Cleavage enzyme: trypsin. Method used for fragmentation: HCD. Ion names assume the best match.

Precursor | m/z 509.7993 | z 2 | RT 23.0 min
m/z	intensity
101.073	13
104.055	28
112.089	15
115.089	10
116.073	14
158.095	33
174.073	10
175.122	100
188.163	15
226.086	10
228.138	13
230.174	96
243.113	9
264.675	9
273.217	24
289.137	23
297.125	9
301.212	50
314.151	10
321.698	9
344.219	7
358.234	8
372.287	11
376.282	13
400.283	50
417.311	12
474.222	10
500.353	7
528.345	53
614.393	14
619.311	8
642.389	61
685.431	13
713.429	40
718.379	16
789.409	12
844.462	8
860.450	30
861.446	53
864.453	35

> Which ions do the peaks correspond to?
175.122  y1 +R
619.311  y5
718.379  y6 +V
301.212  b1 +[+229.1629]-A
400.283  b2 +V
528.345  b3 +Q
642.389  b4 +N
713.429  b5 +A
844.462  b6 +M
158.095  y1-NH3
289.137  y2-NH3
474.222  y4-NH3
273.217  a1
372.287  a2
500.353  a3
614.393  a4
685.431  a5
228.138  internal VQ
243.113  internal QN
314.151  internal QNA
101.073  immonium Q
104.055  immonium M
112.089  immonium R-NH3
230.174  cleaved tag

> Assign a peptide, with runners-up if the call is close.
{"[+229.1629]-AVQNAMR": "90%"}

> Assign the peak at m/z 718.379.
m/z 718.379: y6, the last 6 residues (VQNAMR), charge 1+.

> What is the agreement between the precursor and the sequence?
+24.3 ppm, based on a calculated m/z of 509.7869.

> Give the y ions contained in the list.
y1, y5 and y6.